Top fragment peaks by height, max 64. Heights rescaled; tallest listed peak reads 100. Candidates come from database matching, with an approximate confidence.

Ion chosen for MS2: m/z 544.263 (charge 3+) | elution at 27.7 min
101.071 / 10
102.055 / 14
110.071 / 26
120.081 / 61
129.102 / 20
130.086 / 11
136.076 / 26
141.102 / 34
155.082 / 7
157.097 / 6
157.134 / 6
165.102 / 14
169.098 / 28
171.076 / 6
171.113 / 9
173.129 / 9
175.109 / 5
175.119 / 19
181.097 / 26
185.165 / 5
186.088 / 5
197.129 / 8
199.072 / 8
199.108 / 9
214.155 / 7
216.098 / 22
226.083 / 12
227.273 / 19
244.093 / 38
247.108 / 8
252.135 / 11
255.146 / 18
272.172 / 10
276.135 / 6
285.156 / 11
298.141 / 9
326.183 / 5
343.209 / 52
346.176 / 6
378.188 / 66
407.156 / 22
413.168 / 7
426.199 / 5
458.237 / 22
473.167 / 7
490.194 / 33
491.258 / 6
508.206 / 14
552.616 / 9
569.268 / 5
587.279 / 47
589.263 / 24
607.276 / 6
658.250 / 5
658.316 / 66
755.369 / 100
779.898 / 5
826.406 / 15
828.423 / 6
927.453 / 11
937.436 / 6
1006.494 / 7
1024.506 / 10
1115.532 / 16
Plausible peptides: {"NEYTVPTAPAEDAPR": 0.99}
Elemental formula: C70H107N19O26
Calculated mass: 1629.7635 Da
Bonds covered: 13 of 14
Precursor neutral mass: 1629.767 Da
What each peak is: 755.369 y7 | 378.188 y7²⁺ | 658.316 y6 | 343.209 y3 | 587.279 y5 | 244.093 b2 | 141.102 int AP-CO | 490.194 b4-H2O | 169.098 int AP | 136.076 Imm-Y | 181.097 int PT-H2O | 589.263 b5-H2O | 458.237 y4 | 407.156 b3 | 216.098 a2 | 175.119 y1 | 255.146 y2-NH3 | 826.406 y8 | 508.206 b4 | 102.055 Imm-E | 226.083 b2-H2O | 927.453 y9 | 1024.506 y10 | 272.172 y2 | 171.113 int PT-CO | 199.108 int PT | 298.141 int PAE | 197.129 int VP | 1006.494 y10-H2O | 413.168 int PAED | 607.276 b5 | 326.183 y3-NH3 | 569.268 y5-H2O

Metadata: The peptides result from digestion with trypsin. Fragmentation was done with HCD.